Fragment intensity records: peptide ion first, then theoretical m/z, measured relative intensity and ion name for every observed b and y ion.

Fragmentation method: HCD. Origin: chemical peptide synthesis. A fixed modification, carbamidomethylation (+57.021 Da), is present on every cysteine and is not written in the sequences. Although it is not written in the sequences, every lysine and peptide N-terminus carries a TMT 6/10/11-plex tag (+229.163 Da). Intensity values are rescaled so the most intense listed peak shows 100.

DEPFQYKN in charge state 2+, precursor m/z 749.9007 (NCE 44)
133.0608	1.0 = y1
345.1971	100.0 = b1
474.2397	41.0 = b2
490.3187	8.0 = y2
571.2925	13.0 = b3
653.3820	5.0 = y3
718.3609	9.0 = b4
781.4406	1.0 = y4
846.4195	8.0 = b5
1009.4828	1.0 = b6
1025.5618	1.0 = y6

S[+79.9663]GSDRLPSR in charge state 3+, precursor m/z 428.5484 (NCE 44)
175.1190	95.0 = y1
180.1055	9.0 = y3++
262.1510	16.0 = y2
314.6981	48.0 = y5++
359.2037	100.0 = y3
372.2116	4.0 = y6++
397.1686	2.0 = b1
406.6787	7.0 = b5++
415.7276	4.0 = y7++
444.2383	8.0 = y8++
472.2878	33.0 = y4

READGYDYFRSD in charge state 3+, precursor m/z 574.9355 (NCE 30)
134.0448	1.0 = y1
193.6393	2.0 = b1++
221.0768	5.0 = y2
258.1606	3.0 = b2++
293.6791	2.0 = b3++
344.1585	1.0 = y5++
351.1926	100.0 = b4++
377.1779	2.0 = y3
379.7034	4.0 = b5++
461.2350	5.0 = b6++
518.7485	54.0 = b7++
524.2463	8.0 = y4
600.2802	12.0 = b8++
673.8144	3.0 = b9++
687.3097	20.0 = y5
802.3366	8.0 = y6
965.4000	1.0 = y7
1022.4214	16.0 = y8

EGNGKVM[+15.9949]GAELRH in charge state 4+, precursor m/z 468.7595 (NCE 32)
156.0768	7.0 = y1
213.1346	1.0 = y3++
312.1779	3.0 = y2
313.1745	2.0 = y5++
341.6852	3.0 = y6++
359.2128	1.0 = b1
415.2029	7.0 = y7++
416.2343	4.0 = b2
425.2619	11.0 = y3
448.2536	4.0 = y10+++
472.7819	100.0 = b5++
522.3161	55.0 = b6++
530.2772	5.0 = b3
554.3045	18.0 = y4
572.9871	3.0 = b12+++
587.2986	4.0 = b4
595.8338	4.0 = b7++
624.3445	8.0 = b8++
625.3416	7.0 = y5
659.8631	1.0 = b9++
682.3631	27.0 = y6
829.3985	6.0 = y7